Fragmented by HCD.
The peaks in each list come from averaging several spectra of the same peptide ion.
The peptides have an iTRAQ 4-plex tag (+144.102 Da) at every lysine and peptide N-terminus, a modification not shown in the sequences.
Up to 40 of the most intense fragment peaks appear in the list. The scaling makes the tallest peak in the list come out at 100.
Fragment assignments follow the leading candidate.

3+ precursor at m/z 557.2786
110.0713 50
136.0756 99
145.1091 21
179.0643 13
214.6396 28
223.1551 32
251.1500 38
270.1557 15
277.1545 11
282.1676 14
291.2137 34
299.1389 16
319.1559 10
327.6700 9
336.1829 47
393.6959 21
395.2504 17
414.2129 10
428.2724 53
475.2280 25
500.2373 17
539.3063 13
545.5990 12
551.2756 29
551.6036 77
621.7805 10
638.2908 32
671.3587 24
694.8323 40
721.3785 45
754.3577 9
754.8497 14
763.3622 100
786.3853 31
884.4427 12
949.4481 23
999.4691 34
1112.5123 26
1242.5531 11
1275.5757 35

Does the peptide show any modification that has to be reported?
None to report.

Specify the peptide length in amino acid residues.
Peptide length = 10 residues.

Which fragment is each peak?
immonium H at 110.0713, immonium Y at 136.0756, cleaved tag at 145.1091, y2^2 at 214.6396, y3-H2O^2 at 270.1557, int IY at 277.1545, b1 at 282.1676, y1 at 291.2137, y4-NH3^2 at 327.6700, y4^2 at 336.1829, y5^2 at 393.6959, b2 at 395.2504, y2 at 428.2724, y6^2 at 475.2280, b6^2 at 500.2373, y3-H2O at 539.3063, precursor-H2O^3 at 551.2756, precursor-NH3^3 at 551.6036, b8^2 at 621.7805, y8^2 at 638.2908, y4 at 671.3587, y9^2 at 694.8323, b4 at 721.3785, y5 at 786.3853, b5 at 884.4427, y6 at 949.4481, b6 at 999.4691, y7 at 1112.5123, b8 at 1242.5531, y8 at 1275.5757

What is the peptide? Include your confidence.
HIYYYDNEHK, probability 99%

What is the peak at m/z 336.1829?
The ion at m/z 336.1829 is y4^2, corresponding to the last 4 residues (NEHK), charge 2+.

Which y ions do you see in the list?
y1, y2, y4, y5, y6, y7, y8 and y9.